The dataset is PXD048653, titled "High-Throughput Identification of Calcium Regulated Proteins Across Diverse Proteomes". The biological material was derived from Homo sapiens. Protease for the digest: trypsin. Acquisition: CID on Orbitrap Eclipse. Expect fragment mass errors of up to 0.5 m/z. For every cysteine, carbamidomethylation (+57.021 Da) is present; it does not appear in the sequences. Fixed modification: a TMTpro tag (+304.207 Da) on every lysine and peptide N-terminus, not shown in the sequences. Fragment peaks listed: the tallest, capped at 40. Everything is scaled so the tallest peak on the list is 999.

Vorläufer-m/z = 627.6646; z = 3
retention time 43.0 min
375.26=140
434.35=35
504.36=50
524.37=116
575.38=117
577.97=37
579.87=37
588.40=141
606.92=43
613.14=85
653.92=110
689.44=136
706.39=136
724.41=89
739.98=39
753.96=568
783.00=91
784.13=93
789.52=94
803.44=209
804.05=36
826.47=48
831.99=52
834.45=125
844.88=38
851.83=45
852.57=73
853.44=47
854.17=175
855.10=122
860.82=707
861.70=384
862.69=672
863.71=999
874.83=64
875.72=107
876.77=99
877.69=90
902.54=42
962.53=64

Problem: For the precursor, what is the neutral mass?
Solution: 1879.972 Da, i.e. (m/z − 1.00728) × 3.

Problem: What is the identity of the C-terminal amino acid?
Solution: R, arginine.

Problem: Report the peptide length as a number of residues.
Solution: 13 residues.

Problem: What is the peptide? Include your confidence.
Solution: ERESLQQMAEVTR (almost certain)

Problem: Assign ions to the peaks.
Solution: 375.26: y3, 504.36: y4, 575.38: y5, 706.39: y6, 834.45: y7, 962.53: y8, 724.41: y12^2, 434.35: b1, 524.37: b6^2, 588.40: b7^2, 653.92: b8^2, 689.44: b9^2, 753.96: b10^2, 803.44: b11^2, 854.17: b12^2, 789.52: b4-NH3, 902.54: b5-NH3

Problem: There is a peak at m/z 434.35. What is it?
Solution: m/z 434.35 is due to b1, that is, the first residue (E), charge 1+.

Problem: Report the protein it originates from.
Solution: Glucosidase 2 subunit beta (PRKCSH, P14314), residues 123 to 135.

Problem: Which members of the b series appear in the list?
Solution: b1, b6, b7, b8, b9, b10, b11 and b12.

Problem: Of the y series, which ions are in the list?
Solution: y3, y4, y5, y6, y7, y8 and y12.